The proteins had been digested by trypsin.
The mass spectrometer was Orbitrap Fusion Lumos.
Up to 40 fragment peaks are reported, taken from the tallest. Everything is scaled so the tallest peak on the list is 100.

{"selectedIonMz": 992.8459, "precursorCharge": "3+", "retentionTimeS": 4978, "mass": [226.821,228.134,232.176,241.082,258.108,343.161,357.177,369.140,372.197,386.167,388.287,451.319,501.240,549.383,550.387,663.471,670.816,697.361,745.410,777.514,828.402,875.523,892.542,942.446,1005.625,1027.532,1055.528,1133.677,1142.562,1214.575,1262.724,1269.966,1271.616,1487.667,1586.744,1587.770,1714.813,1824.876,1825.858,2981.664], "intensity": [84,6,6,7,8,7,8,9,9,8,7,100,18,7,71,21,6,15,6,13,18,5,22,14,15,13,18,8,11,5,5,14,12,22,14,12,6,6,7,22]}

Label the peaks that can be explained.
451.319 y1, 550.387 y2, 663.471 y3, 777.514 y4, 892.542 y5, 1005.625 y6, 1133.677 y7, 1262.724 y8, 372.197 b3, 501.240 b4, 697.361 b6, 828.402 b7, 942.446 b8, 1055.528 b9, 1142.562 b10, 1487.667 b13, 1586.744 b14, 1714.813 b15, 670.816 b12-H2O^2, 1027.532 a9, 228.134 internal NL, 258.108 internal QE, 343.161 internal LDN, 357.177 internal EVQ, 386.167 internal QEQ

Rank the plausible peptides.
TNREPVMNLSESEVQEQLDNLVK[+304.2071], secure, 99%

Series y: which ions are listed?
y1, y2, y3, y4, y5, y6, y7 and y8.

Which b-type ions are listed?
b3, b4, b6, b7, b8, b9, b10, b13, b14 and b15.

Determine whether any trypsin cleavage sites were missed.
1, C-terminal to R3.

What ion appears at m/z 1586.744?
m/z 1586.744: b14, the first 14 residues (TNREPVMNLSESEV), charge 1+.